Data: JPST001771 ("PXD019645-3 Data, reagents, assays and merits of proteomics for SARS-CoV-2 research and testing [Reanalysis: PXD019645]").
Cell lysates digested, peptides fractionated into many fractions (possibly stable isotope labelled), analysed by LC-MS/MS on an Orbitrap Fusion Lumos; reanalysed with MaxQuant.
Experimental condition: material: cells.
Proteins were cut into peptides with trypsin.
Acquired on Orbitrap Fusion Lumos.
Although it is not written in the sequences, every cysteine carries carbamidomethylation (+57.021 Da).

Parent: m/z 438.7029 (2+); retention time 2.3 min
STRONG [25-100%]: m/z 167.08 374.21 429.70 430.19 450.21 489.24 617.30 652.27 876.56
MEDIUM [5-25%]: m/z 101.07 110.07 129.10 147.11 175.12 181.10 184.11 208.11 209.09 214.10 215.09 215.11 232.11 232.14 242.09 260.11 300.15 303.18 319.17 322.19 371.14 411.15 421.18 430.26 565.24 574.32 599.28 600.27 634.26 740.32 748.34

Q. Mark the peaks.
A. y1 = 175.12, y2 = 232.14, y3 = 303.18, y4 = 374.21, y5 = 489.24, y6 = 617.30, y7 = 748.34, b2 = 260.11, y2-NH3 = 215.11, y6-H2O = 599.28, y6-NH3 = 600.27, y6-H2O++ = 300.15, b2-H2O = 242.09, b3-NH3 = 371.14, a1 = 101.07, a2 = 232.11, precursor-H2O++ = 429.70, precursor-NH3++ = 430.19

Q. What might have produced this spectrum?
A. QMQDAAGR
Chance of being right: 99%

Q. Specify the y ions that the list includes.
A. y1, y2, y3, y4, y5, y6 and y7.

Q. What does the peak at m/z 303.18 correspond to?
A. Peak m/z 303.18 -> y3: the last 3 residues (AGR), charge 1+.

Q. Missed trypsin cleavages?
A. It has none.

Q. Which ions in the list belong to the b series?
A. b2.